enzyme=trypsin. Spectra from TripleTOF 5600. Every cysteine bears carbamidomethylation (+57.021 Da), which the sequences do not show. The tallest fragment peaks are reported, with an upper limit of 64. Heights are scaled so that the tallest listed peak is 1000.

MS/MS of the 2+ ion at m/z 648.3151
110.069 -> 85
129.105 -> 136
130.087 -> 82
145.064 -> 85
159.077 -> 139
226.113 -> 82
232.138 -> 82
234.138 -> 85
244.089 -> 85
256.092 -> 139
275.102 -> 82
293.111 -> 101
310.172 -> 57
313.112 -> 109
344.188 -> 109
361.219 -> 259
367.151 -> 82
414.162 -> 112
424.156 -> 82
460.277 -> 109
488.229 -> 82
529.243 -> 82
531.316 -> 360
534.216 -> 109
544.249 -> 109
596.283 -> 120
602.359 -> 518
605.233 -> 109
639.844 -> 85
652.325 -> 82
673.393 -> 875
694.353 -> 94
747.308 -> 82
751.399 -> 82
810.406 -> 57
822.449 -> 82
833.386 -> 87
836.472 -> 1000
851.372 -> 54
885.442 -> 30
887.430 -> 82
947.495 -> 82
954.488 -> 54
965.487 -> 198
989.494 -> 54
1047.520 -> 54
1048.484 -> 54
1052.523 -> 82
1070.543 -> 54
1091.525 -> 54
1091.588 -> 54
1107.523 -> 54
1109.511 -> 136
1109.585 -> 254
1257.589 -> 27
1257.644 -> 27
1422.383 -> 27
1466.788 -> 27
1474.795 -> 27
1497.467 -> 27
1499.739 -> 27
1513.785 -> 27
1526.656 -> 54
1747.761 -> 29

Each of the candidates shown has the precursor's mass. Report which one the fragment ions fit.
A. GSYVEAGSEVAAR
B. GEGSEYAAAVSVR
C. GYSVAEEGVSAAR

GEGSEYAAAVSVR, choice B. Count of matched b and y ions: 0 for A, 8 for B and 0 for C.

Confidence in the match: high, 99%
Peak assignments: y8 (836.472), y7 (673.393), y6 (602.359), y5 (531.316), y3 (361.219), y9 (965.487), a2 (159.077), b4-H2O (313.112), y3-NH3 (344.188), y4 (460.277), int. EY (293.111), b3 (244.089), y9-H2O (947.495), int. EY-H2O (275.102), b8-H2O (747.308), y10 (1052.523), y11-H2O (1091.525)